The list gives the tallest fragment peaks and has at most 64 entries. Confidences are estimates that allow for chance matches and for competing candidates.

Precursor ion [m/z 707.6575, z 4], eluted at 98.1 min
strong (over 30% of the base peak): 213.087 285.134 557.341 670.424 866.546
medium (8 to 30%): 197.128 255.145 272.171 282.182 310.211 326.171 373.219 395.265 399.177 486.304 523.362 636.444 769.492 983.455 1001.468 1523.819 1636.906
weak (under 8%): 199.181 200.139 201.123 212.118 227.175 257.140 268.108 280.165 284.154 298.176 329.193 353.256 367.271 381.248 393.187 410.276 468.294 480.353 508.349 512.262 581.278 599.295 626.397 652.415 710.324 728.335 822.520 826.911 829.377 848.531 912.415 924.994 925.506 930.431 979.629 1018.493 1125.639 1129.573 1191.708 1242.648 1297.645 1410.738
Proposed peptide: FHNLSETTAKPAILLPDIPVLALTPR (0.99)
PTMs: none; Molecular formula: C131H215N33O36; Precursor error: +0.1 ppm; Matched intensity: 88%; Backbone bonds with an ion: 21 of 25; Neutral mass: 2826.601 Da
Peak assignments:
- int PV, 197.128
- int IL-CO, 199.181
- int AK, 200.139
- int LS, 201.123
- int PD, 213.087
- int IL, 227.175
- y2-NH3, 255.145
- a2, 257.140
- y2, 272.171
- int PAI, 282.182
- b2, 285.134
- int IPV, 310.211
- int LPD, 326.171
- y3, 373.219
- int PVLA, 381.248
- int PAIL, 395.265
- b3, 399.177
- int KPAI, 410.276
- y4-H2O, 468.294
- y4, 486.304
- int PAILL, 508.349
- b4, 512.262
- y5, 557.341
- b5-H2O, 581.278
- b5, 599.295
- y6-H2O, 652.415
- y6, 670.424
- b6-H2O, 710.324
- b6, 728.335
- y7, 769.492
- b7, 829.377
- y8-H2O, 848.531
- y8, 866.546
- b8-H2O, 912.415
- b17²⁺, 924.994
- b8, 930.431
- y9, 979.629
- b9-H2O, 983.455
- b9, 1001.468
- b10, 1129.573
- y11, 1191.708
- b12, 1297.645
- b13, 1410.738
- b14, 1523.819
- b15, 1636.906

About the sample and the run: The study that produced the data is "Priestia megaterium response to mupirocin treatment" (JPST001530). This one is from Priestia megaterium NBRC 15308 = ATCC 14581. Recorded for this sample: strain: NBRC 15308 (ATCC 14581). Protein digestion was performed with trypsin. The data come from Q Exactive.